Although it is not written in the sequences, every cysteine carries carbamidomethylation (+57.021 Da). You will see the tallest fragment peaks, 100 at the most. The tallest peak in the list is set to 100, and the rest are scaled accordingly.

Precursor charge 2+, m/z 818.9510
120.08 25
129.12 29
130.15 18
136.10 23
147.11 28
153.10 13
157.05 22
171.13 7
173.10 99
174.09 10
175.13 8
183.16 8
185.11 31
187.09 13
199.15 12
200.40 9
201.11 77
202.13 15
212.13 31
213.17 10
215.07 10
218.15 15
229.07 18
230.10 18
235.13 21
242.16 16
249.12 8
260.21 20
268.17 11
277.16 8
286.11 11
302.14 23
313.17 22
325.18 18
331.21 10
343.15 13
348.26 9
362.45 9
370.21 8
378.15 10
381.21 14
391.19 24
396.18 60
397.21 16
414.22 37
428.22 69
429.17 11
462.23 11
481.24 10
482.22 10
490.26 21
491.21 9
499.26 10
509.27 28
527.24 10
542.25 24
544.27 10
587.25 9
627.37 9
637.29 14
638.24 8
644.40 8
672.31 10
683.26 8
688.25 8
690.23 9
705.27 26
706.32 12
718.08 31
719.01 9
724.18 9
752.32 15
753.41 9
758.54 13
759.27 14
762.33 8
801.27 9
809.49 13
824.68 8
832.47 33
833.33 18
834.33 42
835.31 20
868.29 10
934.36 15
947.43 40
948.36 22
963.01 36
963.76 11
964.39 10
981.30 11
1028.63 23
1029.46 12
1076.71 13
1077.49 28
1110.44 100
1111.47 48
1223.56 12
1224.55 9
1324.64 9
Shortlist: {"ALQTIYLEYNPLAK": 0.99}
Elemental formula: C77H121N17O22
Monoisotopic mass: 1635.8872 Da
Error: +0.1 ppm
Intensity explained: 43%
Bonds covered: 12 of 13
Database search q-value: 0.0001
From protein: Dynein axonemal assembly factor 1 homolog (sds22, Q9U3W5)
Position in protein: 285-298
Protein's organism: Drosophila melanogaster
Order not shown by the fragments: A1-L2
Fragment assignments: 129.12 (y1-H2O) | 136.10 (Y immonium) | 147.11 (y1) | 157.05 (a2) | 185.11 (b2) | 218.15 (y2) | 313.17 (b3 or y3-H2O) | 331.21 (y3) | 396.18 (b4-H2O) | 414.22 (b4) | 428.22 (y4) | 429.17 (y4 isotope) | 499.26 (a5) | 509.27 (b5-H2O) | 527.24 (b5) | 542.25 (y5) | 672.31 (b6-H2O) | 688.25 (y6-NH3) | 690.23 (b6) | 705.27 (y6) | 706.32 (y6 isotope) | 834.33 (y7) | 835.31 (y7 isotope) | 947.43 (y8) | 948.36 (y8 isotope) | 1077.49 (b9-H2O) | 1110.44 (y9) | 1111.47 (y9 isotope) | 1223.56 (y10) | 1224.55 (y10 isotope) | 1324.64 (y11)

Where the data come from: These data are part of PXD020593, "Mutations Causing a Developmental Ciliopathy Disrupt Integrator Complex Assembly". Species in the dataset: Drosophila melanogaster and Homo sapiens. Conditions of this sample: strain: S2. Protein cleavage by trypsin. Measurements were performed with Orbitrap Fusion as the instrument. Fragment m/z values are accurate only to about 0.5.